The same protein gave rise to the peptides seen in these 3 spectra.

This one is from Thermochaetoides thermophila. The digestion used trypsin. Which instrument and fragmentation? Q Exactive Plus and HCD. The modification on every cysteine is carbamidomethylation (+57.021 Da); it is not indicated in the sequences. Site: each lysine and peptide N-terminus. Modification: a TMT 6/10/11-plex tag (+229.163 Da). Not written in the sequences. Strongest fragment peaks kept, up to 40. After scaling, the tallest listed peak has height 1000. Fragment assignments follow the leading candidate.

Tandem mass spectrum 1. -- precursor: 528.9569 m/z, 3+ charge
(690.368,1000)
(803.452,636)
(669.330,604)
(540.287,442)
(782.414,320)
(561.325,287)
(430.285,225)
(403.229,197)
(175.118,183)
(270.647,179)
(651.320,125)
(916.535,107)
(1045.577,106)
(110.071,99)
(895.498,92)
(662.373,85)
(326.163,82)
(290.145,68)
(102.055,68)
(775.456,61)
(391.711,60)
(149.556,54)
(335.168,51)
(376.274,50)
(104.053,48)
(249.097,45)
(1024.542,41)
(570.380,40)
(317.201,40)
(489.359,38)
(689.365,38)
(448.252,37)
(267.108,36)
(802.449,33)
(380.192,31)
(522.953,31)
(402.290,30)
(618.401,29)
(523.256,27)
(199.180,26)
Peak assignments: 175.118 y1; 290.145 y2; 403.229 y3; 540.287 y4; 270.647 y4^2+; 669.330 y5; 335.168 y5^2+; 782.414 y6; 391.711 y6^2+; 895.498 y7; 448.252 y7^2+; 1024.542 y8; 317.201 b1; 430.285 b2; 561.325 b3; 690.368 b4; 803.452 b5; 916.535 b6; 1045.577 b7; 523.256 y4-NH3; 651.320 y5-H2O; 326.163 y5-H2O^2+; 402.290 a2; 662.373 a4; 775.456 a5; 522.953 parent-H2O^3+; 249.097 int. EH-H2O; 267.108 int. EH; 380.192 int. IEH; 102.055 imm E; 104.053 imm M; 110.071 imm H
Proposed sequence: SIMELIEHLDR, 99%

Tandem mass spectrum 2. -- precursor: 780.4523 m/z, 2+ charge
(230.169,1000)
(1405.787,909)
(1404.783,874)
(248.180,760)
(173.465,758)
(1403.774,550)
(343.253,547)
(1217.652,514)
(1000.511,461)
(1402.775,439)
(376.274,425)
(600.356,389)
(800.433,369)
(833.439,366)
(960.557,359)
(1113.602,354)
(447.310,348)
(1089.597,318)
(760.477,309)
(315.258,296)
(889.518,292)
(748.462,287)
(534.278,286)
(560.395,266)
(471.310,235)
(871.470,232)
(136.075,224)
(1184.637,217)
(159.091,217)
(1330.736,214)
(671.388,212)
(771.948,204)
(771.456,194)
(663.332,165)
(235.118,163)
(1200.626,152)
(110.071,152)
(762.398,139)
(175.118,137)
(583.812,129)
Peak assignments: 376.274 y1; 447.310 y2; 560.395 y3; 760.477 y5; 889.518 y6; 960.557 y7; 1089.597 y8; 1217.652 y9; 343.253 b1; 471.310 b2; 600.356 b3; 671.388 b4; 800.433 b5; 871.470 b6; 1000.511 b7; 1113.602 b8; 1184.637 b9; 1200.626 y9-NH3; 315.258 a1; 771.456 parent-H2O^2+; 771.948 parent-NH3^2+; 230.169 whole tag
Proposed sequence: IQEAEAEIAK, 99%

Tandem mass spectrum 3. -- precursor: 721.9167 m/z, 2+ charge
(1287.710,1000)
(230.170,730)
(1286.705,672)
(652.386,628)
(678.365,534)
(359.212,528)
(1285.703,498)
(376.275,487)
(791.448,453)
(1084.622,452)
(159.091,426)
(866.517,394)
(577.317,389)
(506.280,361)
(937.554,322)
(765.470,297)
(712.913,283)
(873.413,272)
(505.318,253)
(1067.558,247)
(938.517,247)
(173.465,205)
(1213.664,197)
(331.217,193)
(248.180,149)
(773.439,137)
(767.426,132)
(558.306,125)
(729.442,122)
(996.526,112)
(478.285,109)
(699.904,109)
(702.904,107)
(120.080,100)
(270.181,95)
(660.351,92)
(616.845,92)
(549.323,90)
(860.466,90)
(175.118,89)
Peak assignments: 376.275 y1; 505.318 y2; 652.386 y3; 765.470 y4; 866.517 y5; 937.554 y6; 1084.622 y7; 359.212 b1; 506.280 b2; 577.317 b3; 678.365 b4; 791.448 b5; 938.517 b6; 1067.558 b7; 660.351 b4-H2O; 773.439 b5-H2O; 331.217 a1; 478.285 a2; 549.323 a3; 712.913 parent-H2O^2+; 120.080 imm F; 230.170 whole tag
Proposed sequence: EFATIFEK, 99%

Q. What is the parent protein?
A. Structural maintenance of chromosomes protein (CTHT_0026200, G0S6B9, Chaetomium thermophilum).

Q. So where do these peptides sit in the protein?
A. IQEAEAEIAK (337-346), SIMELIEHLDR (1004-1014), EFATIFEK (1030-1037).

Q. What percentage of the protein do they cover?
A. 2% of the protein: 29 of 1207 residues.